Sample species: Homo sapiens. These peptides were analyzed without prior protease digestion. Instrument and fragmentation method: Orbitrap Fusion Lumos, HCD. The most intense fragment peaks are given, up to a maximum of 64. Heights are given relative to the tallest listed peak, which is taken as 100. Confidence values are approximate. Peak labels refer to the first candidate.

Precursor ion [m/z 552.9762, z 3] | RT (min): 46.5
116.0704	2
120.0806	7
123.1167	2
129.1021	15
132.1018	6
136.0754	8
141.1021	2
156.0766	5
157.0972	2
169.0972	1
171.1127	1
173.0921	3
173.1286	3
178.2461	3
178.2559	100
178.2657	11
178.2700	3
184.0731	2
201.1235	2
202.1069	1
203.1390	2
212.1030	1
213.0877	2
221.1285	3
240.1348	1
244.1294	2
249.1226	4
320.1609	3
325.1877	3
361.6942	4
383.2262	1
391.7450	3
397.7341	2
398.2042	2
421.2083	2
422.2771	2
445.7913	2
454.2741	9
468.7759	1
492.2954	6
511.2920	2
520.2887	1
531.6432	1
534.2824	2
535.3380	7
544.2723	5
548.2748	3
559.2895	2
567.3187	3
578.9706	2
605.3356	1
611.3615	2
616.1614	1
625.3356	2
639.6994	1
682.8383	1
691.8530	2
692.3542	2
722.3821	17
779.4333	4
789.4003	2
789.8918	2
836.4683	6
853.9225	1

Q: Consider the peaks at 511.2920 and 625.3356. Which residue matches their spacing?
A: The interval measures 114.0436 and matches asparagine (N), residue mass 114.0429.

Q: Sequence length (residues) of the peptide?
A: Its length is 14 residues.

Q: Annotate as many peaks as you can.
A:
156.0766 y1 +H
398.2042 y3 +LE
511.2920 y4 +L
625.3356 y5 +N
722.3821 y6 +P
361.6942 y6²⁺
605.3356 y10²⁺
779.4333 y13²⁺ +GYK
157.0972 b2 +VG
320.1609 b3 +Y
129.1021 a2
531.6432 precursor-CH4SO³⁺
325.1877 LPN internal
136.0754 immonium Y

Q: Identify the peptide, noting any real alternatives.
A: VGYKKM(ox)VLPNLLEH
Estimated probability: 99%

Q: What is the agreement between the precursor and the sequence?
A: That is an error of -0.1 ppm, since the calculated m/z is 552.9762.

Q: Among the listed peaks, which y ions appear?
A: y1, y3, y4, y5, y6, y10 and y13.

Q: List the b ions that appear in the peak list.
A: b2 and b3.